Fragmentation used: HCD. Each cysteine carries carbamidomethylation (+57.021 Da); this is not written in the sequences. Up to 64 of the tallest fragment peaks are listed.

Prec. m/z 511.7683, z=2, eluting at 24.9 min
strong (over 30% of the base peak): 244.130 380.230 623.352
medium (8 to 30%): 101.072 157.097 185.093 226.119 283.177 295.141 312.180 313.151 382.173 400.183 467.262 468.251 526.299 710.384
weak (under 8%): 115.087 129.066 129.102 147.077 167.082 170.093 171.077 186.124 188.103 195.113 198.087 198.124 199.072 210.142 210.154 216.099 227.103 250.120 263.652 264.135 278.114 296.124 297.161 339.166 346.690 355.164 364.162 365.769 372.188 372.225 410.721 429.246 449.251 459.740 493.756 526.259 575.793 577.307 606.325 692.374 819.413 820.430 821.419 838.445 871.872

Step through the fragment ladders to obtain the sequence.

Precursor record: m/z 511.7683 | charge 2+ | neutral mass 1021.522 Da.

Starting from water plus a proton (19.018), the y series reads from the C-terminus:
y1 147.077: +128.059 = Q
y2 244.130: +97.053 = P
y3 372.225: +128.095 = K
y4 429.246: +57.021 = G
y5 526.299: +97.053 = P
y6 623.352: +97.053 = P
y7 710.384: +87.032 = S
y8 838.445: +128.061 = Q
From the last y ion to the whole peptide (MH+): 184.08 = possibly P + S

Reading the b ions from the N-terminus, with a proton (1.007) as the start:
b2 185.093: +184.086 = possibly P + S
b3 313.151: +128.058 = Q
b4 400.183: +87.032 = S

Putting the steps together: [184.086]QSPPGKPQ. This is not a full sequence.

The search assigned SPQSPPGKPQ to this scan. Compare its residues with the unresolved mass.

SP weighs 184.085, for the gap of 184.086.
Its calculated mass is 1021.519 Da, and the precursor gives 1021.522.

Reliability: 99%
Explained peaks: 101.072 [Imm-Q]; 129.066 [y1-H2O]; 147.077 [y1]; 157.097 [a2]; 167.082 [b2-H2O]; 185.093 [b2]; 186.124 [int. GK]; 188.103 [int. QS-CO]; 195.113 [int. PP]; 198.087 [int. QS-H2O]; 216.099 [int. QS]; 226.119 [y2-H2O]; 227.103 [y2-NH3]; 244.130 [y2]; 263.652 [y5++]; 283.177 [int. PGK]; 295.141 [b3-H2O]; 296.124 [b3-NH3]; 312.180 [y6++]; 313.151 [b3]; 339.166 [int. SPPG]; 346.690 [y7-H2O++]; 372.188 [a4]; 372.225 [y3]; 380.230 [int. PPGK]; 382.173 [b4-H2O]; 400.183 [b4]; 410.721 [y8-H2O++]; 429.246 [y4]; 459.740 [y9-NH3++]; 468.251 [y9++]; 526.299 [y5]; 606.325 [y6-NH3]; 623.352 [y6]; 692.374 [y7-H2O]; 710.384 [y7]; 820.430 [y8-H2O]; 821.419 [y8-NH3]; 838.445 [y8]